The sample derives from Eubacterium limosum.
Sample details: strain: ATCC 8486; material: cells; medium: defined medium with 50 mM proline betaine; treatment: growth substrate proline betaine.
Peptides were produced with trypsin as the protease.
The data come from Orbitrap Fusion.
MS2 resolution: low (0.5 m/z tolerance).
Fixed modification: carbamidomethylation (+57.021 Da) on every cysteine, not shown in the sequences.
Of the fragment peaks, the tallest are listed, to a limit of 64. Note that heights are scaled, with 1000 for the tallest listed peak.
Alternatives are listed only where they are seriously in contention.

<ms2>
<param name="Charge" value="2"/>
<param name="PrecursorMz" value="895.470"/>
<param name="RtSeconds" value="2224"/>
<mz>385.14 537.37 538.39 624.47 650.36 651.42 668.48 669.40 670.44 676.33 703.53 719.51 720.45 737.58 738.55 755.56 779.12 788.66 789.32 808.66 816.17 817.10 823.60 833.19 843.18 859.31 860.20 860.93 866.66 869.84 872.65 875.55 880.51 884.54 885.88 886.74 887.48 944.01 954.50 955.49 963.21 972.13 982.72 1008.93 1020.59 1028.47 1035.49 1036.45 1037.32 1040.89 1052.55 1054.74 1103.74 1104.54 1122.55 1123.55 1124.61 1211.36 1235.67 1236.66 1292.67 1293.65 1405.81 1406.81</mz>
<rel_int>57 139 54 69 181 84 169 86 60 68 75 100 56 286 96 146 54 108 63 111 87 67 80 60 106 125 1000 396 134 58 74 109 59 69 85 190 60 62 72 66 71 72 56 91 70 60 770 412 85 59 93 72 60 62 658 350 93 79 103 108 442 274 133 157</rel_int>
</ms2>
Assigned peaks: 676.33 y6; 823.60 y7 +F; 1035.49 y9 +PD; 1122.55 y10 +S; 1235.67 y11 +L; 1292.67 y12 +G; 1405.81 y13 +L; 703.53 y13(2+); 788.66 y15(2+) +GI; 668.48 b7; 755.56 b8 +S; 1104.54 y10-H2O; 537.37 b6-H2O; 650.36 b7-H2O; 737.58 b8-H2O; 886.74 p-H2O(2+); 651.42 b7-H2O+i; 669.40 b7+i; 738.55 b8-H2O+i; 1036.45 y9+i; 1123.55 y10+i; 1293.65 y12+i
Likeliest peptide: TIGILGLSPDFGTDDLR, 99%
Chemical formula: C79H128N20O27
Monoisotopic mass: 1788.9258 Da
Explained intensity: 52%
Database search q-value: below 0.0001
Measured neutral mass: 1788.925 Da